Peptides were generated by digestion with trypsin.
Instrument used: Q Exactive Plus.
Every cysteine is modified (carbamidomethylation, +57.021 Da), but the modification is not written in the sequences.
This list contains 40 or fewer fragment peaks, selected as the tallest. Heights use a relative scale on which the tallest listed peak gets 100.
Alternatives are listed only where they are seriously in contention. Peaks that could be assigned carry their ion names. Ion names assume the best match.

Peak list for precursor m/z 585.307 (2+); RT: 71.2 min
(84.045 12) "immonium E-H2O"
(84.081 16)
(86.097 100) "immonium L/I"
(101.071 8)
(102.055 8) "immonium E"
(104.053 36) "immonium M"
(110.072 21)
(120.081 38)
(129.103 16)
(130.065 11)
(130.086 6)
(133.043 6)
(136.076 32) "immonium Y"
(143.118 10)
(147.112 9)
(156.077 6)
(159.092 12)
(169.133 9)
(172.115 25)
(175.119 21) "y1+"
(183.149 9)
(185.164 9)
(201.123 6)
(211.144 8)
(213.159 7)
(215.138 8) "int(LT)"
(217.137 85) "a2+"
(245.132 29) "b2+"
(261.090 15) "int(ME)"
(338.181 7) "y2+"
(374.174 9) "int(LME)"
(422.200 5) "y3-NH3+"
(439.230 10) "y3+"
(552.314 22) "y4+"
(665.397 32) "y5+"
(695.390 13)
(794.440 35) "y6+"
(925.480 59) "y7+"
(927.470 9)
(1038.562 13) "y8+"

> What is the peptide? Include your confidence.
MLMELLTYR - very high

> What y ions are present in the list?
y1, y2, y3, y4, y5, y6, y7 and y8.

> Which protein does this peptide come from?
Pyruvate dehydrogenase E1 component subunit alpha (JEQ12_017274, A0A836A3Q5), residues 278 to 286.